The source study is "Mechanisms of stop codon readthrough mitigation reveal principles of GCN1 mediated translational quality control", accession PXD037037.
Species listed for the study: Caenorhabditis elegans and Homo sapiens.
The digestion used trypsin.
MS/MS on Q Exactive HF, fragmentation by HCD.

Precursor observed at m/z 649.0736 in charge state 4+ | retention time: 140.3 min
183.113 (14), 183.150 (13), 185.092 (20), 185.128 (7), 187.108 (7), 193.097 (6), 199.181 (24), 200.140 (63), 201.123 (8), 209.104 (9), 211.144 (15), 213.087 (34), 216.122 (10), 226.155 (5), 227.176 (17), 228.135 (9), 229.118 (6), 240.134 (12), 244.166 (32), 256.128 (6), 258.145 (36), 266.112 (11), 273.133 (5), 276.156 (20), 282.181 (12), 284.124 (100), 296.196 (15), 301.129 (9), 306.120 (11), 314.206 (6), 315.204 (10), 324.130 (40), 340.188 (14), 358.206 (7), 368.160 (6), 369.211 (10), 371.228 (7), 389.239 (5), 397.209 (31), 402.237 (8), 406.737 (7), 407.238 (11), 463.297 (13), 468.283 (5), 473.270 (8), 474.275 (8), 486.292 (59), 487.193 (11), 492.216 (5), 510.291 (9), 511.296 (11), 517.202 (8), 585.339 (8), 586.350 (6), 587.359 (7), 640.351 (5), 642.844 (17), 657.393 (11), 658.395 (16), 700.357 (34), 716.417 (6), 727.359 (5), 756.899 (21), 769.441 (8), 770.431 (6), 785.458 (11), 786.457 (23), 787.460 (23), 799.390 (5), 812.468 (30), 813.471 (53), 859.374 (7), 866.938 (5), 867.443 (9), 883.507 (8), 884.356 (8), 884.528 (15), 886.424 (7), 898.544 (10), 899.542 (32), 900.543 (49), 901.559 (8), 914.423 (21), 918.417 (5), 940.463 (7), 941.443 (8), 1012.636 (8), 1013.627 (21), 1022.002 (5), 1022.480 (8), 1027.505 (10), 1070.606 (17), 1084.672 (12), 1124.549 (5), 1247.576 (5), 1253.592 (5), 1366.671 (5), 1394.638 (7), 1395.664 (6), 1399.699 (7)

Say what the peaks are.
- y2, 276.156
- y3, 389.239
- y4, 486.292
- y8²⁺, 463.297
- y11²⁺, 642.844
- y12, 1399.699
- y12²⁺, 700.357
- y13²⁺, 756.899
- y15²⁺, 866.938
- y17²⁺, 1022.002
- y18³⁺, 727.359
- b2, 228.135
- b8, 918.417
- y2-H2O, 258.145
- y3-H2O, 371.228
- y4-H2O, 468.283
- a2, 200.140
- internal DAH, 324.130
- internal PLE, 340.188
- internal YFG, 368.160
- internal DAHY, 487.193
- y15²⁺ iso1, 867.443

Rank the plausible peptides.
NIDAHYFGYLDDEDGRLIPLEK (near certain, 99%)